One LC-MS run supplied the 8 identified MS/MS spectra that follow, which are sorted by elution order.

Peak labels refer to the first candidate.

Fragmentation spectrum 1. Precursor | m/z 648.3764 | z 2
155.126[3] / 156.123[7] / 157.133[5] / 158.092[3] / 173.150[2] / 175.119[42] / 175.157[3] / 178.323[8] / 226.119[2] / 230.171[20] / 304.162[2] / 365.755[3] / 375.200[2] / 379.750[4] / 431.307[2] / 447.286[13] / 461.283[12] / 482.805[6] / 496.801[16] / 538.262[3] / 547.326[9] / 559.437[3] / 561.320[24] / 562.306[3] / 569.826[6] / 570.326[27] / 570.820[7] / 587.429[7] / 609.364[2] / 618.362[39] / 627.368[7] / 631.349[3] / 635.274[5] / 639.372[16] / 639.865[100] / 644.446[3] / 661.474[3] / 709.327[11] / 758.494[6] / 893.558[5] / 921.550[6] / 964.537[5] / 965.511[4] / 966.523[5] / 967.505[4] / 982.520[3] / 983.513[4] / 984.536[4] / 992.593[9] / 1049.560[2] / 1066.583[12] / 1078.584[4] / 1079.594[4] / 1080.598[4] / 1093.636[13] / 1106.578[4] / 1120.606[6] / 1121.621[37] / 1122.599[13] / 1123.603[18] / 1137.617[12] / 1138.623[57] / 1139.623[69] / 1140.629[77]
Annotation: 158.092 -> y1-NH3; 175.119 -> y1; 230.171 -> tag ion; 304.162 -> y2; 375.200 -> y3; 461.283 -> b4 2+; 496.801 -> b5 2+; 538.262 -> y4; 559.437 -> a1; 561.320 -> b6 2+; 587.429 -> b1; 635.274 -> y5-NH3; 639.372 -> precursor-H2O 2+; 639.865 -> precursor-NH3 2+; 644.446 -> b2; 709.327 -> y6; 758.494 -> b3; 893.558 -> a4; 921.550 -> b4; 992.593 -> b5
Plausible peptides:
1) [TMT6plex]-K[TMT6plex]GNYAER (very strong)
Observed mass: 1294.738 Da
Order not fixed by the main ion series: none

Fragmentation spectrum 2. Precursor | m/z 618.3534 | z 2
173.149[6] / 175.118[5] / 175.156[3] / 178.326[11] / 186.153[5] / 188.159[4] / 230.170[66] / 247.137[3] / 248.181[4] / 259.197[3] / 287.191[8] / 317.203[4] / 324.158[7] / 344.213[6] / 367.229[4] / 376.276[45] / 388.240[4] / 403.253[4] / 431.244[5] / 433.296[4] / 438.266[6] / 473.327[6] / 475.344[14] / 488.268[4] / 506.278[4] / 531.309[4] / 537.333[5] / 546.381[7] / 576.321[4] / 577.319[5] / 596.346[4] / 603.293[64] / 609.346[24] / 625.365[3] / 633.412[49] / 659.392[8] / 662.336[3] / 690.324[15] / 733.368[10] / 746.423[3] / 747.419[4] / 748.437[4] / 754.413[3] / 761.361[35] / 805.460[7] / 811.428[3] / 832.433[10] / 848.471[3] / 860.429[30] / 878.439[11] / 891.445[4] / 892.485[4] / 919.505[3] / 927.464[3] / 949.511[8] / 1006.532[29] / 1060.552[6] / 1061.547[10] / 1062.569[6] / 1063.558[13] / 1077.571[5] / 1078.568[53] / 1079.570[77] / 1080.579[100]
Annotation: 230.170 -> tag ion; 259.197 -> a1; 287.191 -> b1; 344.213 -> b2; 376.276 -> y1; 403.253 -> a3; 431.244 -> b3; 475.344 -> y2; 488.268 -> b4; 546.381 -> y3; 603.293 -> b5; 609.346 -> precursor-H2O 2+; 633.412 -> y4; 690.324 -> b6; 733.368 -> a7; 748.437 -> y5; 761.361 -> b7; 805.460 -> y6; 832.433 -> a8; 860.429 -> b8; 892.485 -> y7; 949.511 -> y8
Plausible peptides:
1) [TMT6plex]-GGSGDSAVK[TMT6plex] (very strong)
Species: Homo sapiens
Observed mass: 1234.692 Da
Order not fixed by the main ion series: none

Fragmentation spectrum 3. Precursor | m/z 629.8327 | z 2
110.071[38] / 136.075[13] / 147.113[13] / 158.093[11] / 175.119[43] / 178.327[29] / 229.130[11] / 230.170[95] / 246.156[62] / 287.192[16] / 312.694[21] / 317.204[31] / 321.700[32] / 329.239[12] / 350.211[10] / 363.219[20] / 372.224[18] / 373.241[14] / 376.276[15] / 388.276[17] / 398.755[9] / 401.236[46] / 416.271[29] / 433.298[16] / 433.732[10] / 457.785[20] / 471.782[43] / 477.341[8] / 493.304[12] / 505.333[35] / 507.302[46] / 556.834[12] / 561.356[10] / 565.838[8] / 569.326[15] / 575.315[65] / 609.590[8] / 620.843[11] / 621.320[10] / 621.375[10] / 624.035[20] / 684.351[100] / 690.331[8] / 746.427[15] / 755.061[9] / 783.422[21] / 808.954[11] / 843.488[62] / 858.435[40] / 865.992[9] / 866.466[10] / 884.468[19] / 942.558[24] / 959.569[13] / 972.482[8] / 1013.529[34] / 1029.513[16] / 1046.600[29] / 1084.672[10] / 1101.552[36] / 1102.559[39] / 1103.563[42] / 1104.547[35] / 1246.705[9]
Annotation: 158.093 -> y1-NH3; 175.119 -> y1; 229.130 -> y2-NH3; 230.170 -> tag ion; 246.156 -> y2; 287.192 -> b1; 373.241 -> a2; 401.236 -> b2; 569.326 -> b4; 575.315 -> y5; 621.320 -> precursor-NH3 2+; 684.351 -> b5; 783.422 -> b6; 858.435 -> y8; 866.466 -> b7-H2O; 884.468 -> b7; 972.482 -> y9
Plausible peptides:
1) [TMT6plex]-GNPADVTEAR (very strong)
Species: Homo sapiens
Observed mass: 1257.651 Da
Order not fixed by the main ion series: P3-A4

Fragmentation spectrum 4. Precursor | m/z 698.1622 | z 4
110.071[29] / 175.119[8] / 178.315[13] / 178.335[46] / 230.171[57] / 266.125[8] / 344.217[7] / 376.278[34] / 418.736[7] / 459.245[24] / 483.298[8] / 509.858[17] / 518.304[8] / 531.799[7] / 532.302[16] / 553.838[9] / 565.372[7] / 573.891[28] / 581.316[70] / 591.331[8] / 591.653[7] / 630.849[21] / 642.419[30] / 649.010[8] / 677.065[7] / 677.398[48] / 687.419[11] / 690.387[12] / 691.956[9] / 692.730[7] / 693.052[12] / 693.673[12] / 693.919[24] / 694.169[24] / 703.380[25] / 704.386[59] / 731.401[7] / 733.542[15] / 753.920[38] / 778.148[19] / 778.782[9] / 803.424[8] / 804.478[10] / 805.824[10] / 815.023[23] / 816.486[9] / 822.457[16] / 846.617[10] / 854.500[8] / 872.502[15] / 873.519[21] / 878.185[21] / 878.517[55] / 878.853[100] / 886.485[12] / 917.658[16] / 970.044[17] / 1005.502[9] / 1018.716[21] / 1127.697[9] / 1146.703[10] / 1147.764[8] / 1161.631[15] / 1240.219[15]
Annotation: 110.071 -> Imm-H; 230.171 -> tag ion; 266.125 -> int HQ; 344.217 -> b1; 376.278 -> y1; 459.245 -> b2; 509.858 -> y5 2+; 532.302 -> a3; 565.372 -> y6-NH3 2+; 573.891 -> y6 2+; 581.316 -> b6 2+; 591.331 -> b11 3+; 630.849 -> b7 2+; 642.419 -> y7 2+; 691.956 -> y8 2+; 693.673 -> precursor-H2O 4+; 693.919 -> precursor-NH3 4+; 694.169 -> precursor-NH3 4+ iso1; 704.386 -> b8 2+; 733.542 -> y2; 753.920 -> b9 2+; 815.023 -> y10 2+; 822.457 -> b10 2+; 846.617 -> y3; 886.485 -> b11 2+; 917.658 -> y4; 1018.716 -> y5; 1161.631 -> b6
Plausible peptides:
1) [TMT6plex]-NDTK[TMT6plex]EDVFVHQTAIK[TMT6plex]K[TMT6plex] (very strong)
Observed mass: 2788.620 Da
Order not fixed by the main ion series: T3-D6

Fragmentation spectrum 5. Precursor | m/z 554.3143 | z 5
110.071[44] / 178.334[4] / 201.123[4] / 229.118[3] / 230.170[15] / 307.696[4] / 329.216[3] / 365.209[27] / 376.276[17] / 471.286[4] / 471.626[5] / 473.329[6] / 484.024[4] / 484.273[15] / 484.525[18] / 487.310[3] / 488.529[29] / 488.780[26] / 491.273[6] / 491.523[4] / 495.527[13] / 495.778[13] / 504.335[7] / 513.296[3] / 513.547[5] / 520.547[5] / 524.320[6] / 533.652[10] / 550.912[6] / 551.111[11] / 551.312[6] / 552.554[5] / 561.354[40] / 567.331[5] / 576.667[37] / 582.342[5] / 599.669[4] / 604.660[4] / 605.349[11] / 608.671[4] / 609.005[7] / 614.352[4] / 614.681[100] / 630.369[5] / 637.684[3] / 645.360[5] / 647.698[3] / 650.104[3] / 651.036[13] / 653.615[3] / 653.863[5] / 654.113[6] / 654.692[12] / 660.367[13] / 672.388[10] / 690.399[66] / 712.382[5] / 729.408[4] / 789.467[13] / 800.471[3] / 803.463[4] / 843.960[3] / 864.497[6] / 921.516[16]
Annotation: 110.071 -> Imm-H; 201.123 -> int VE-CO; 229.118 -> int VE; 230.170 -> tag ion; 307.696 -> b3 2+; 365.209 -> b4 2+; 376.276 -> y1; 471.286 -> b6 2+; 471.626 -> b9 3+; 487.310 -> y2-NH3; 504.335 -> y2; 533.652 -> b10 3+; 550.912 -> precursor-NH3 5+; 551.111 -> precursor-NH3 5+ iso1; 551.312 -> precursor-NH3 5+ iso2; 561.354 -> y3; 576.667 -> b11 3+; 614.681 -> b12 3+; 660.367 -> b13 3+; 672.388 -> y4-H2O; 690.399 -> y4; 712.382 -> b4-NH3; 729.408 -> b4; 789.467 -> y5; 864.497 -> b11 2+; 921.516 -> b12 2+
Plausible peptides:
1) [TMT6plex]-RVEDVLGK[TMT6plex]GWENHVEGQK[TMT6plex] (very strong)
Species: Homo sapiens
Observed mass: 2766.535 Da
Order not fixed by the main ion series: R1-E3, V5-L6, G7-G9

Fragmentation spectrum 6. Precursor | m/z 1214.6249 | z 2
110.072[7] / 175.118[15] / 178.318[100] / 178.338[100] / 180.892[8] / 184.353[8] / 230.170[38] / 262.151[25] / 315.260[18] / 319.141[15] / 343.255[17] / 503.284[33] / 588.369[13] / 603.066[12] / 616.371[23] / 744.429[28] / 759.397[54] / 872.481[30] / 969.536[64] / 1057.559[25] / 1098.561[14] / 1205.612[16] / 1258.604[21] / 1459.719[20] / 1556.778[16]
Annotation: 175.118 -> y1; 230.170 -> tag ion; 262.151 -> y2; 315.260 -> a1; 343.255 -> b1; 503.284 -> b2; 588.369 -> a3; 616.371 -> b3; 744.429 -> b4; 759.397 -> y7; 872.481 -> b5; 969.536 -> y9; 1057.559 -> b7; 1098.561 -> y10; 1205.612 -> precursor-H2O 2+; 1258.604 -> y11; 1459.719 -> b10; 1556.778 -> b11
Plausible peptides:
1) [TMT6plex]-LC[Carbamidomethyl]LQQGQLC[Carbamidomethyl]EPLPSLAESR (very strong)
Species: Homo sapiens
Observed mass: 2427.235 Da
Order not fixed by the main ion series: G6-Q7, P13-E17

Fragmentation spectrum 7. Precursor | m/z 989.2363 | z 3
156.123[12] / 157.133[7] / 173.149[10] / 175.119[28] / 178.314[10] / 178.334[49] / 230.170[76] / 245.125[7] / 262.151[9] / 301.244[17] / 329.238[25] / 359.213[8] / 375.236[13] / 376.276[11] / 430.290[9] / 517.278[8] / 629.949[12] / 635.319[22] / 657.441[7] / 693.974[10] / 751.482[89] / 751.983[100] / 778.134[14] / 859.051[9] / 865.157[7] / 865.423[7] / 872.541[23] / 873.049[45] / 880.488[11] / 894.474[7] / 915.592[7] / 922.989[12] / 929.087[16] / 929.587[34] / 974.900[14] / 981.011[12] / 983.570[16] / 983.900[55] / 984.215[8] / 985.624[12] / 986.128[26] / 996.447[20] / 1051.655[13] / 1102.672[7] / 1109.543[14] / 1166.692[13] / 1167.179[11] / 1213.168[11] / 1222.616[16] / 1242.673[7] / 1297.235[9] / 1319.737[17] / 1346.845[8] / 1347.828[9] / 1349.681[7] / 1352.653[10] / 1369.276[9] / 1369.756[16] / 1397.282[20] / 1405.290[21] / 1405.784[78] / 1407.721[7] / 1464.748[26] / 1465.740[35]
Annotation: 175.119 -> y1; 230.170 -> tag ion; 245.125 -> y2-NH3; 262.151 -> y2; 301.244 -> a1; 329.238 -> b1; 375.236 -> y3; 430.290 -> b2; 635.319 -> y5; 693.974 -> b6 2+; 751.482 -> b7 2+; 751.983 -> b7 2+ iso1; 872.541 -> b9 2+; 873.049 -> b9 2+ iso1; 929.087 -> b10 2+; 929.587 -> b10 2+ iso1; 983.570 -> precursor-NH3 3+; 985.624 -> b11 2+; 986.128 -> b11 2+ iso1; 996.447 -> y8; 1109.543 -> y9; 1222.616 -> y10; 1464.748 -> y12; 1465.740 -> y12 iso1
Plausible peptides:
1) [TMT6plex]-VTIK[TMT6plex]K[TMT6plex]EDLELIMTEMEISR (very strong)
Species: Homo sapiens
Observed mass: 2964.687 Da
Order not fixed by the main ion series: I3-E6, L8-E9, M12-E14, M15-E16

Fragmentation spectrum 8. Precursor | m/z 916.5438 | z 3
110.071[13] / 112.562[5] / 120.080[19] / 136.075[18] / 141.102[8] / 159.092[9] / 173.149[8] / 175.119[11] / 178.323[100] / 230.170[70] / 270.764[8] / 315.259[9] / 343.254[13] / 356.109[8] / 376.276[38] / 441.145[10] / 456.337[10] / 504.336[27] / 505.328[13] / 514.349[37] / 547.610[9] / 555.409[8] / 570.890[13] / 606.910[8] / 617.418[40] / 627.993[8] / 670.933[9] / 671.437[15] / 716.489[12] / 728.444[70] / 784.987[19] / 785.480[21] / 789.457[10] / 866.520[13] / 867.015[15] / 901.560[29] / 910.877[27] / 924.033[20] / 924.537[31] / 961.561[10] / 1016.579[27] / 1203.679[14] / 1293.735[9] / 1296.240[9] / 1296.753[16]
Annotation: 136.075 -> Imm-Y; 230.170 -> tag ion; 315.259 -> a1; 343.254 -> b1; 376.276 -> y1; 456.337 -> b2; 504.336 -> y2; 514.349 -> b5 2+; 555.409 -> b3; 570.890 -> b6 2+; 617.418 -> y3; 670.933 -> b8 2+; 671.437 -> b8 2+ iso1; 716.489 -> y4; 728.444 -> b9 2+; 784.987 -> b10 2+; 866.520 -> b11 2+; 867.015 -> b11 2+ iso1; 901.560 -> y6; 910.877 -> precursor-NH3 3+; 924.033 -> b12 2+; 924.537 -> b12 2+ iso1
Plausible peptides:
1) [TMT6plex]-IIVK[TMT6plex]DLAEDLYDGQVLQK[TMT6plex] (very strong)
Species: Homo sapiens
Observed mass: 2746.610 Da
Order not fixed by the main ion series: K4-D5, A7-E8, G13-Q14

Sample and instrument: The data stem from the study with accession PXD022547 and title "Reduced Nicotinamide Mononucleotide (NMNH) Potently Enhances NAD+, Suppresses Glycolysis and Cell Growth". This one is from Homo sapiens. The sample: material: cultured cells. Peptides were produced with trypsin as the protease. Note that the data were acquired on Orbitrap Fusion Lumos with HCD fragmentation.